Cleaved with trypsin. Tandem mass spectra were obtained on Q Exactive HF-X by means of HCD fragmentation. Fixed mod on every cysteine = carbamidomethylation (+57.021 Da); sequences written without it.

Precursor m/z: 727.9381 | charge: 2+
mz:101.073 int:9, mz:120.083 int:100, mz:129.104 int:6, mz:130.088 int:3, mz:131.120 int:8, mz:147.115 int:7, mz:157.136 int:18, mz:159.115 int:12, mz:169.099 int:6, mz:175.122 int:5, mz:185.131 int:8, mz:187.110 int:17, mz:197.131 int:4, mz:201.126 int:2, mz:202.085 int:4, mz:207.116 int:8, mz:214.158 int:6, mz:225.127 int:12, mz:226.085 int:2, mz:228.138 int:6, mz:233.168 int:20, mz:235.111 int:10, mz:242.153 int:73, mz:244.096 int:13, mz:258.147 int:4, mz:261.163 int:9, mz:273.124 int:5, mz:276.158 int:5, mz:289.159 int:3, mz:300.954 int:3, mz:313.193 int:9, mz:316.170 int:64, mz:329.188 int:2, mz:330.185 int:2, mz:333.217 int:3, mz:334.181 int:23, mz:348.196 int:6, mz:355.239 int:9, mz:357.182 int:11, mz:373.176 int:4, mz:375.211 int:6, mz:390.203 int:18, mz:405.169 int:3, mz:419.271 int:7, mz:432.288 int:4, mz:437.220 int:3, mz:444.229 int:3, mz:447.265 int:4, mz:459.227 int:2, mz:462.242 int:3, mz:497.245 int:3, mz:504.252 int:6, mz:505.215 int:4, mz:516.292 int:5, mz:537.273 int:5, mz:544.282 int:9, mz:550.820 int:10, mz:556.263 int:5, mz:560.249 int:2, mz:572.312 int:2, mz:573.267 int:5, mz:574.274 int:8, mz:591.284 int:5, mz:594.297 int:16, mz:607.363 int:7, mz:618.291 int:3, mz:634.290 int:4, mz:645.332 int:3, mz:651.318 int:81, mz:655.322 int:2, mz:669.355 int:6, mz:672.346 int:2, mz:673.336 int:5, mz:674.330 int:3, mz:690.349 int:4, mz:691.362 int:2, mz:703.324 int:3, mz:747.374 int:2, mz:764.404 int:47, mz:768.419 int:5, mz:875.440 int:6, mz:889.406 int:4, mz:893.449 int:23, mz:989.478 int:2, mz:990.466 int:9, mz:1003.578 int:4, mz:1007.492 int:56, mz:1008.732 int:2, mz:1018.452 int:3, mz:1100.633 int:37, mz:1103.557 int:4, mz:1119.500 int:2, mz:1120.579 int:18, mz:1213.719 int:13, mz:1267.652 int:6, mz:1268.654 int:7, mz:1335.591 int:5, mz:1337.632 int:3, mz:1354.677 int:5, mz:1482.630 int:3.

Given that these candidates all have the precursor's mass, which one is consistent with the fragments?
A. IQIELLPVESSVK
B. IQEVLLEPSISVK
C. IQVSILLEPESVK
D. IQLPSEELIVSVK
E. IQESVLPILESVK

IQLPSEELIVSVK, option D. Series b and y, matched ions: 8 for A, 5 for B, 5 for C, 10 for D and 5 for E.

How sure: near certain, 99%
Explained peaks:
| m/z | ion |
|---|---|
| 101.07 | imm. Q |
| 129.10 | y1-H2O |
| 130.09 | y1-NH3 |
| 147.12 | y1 |
| 214.16 | a2 |
| 225.13 | b2-NH3 |
| 242.15 | b2 |
| 333.22 | y3 |
| 355.24 | b3 |
| 432.29 | y4 |
| 550.82 | y10^2 |
| 607.36 | y11^2 |
| 669.36 | internal PSEELI |
| 1003.58 | y9 |
| 1100.63 | y10 |
| 1213.72 | y11 |
Likely co-fragmented peptide: AIQLSNAFTDTEWEHFDR, 3+, precursor 727.34. Ions: y1 175.12, b2 185.13, b3 313.19, y3 437.22, y5 703.32, y6 889.41, y7 1018.45, y8 1119.50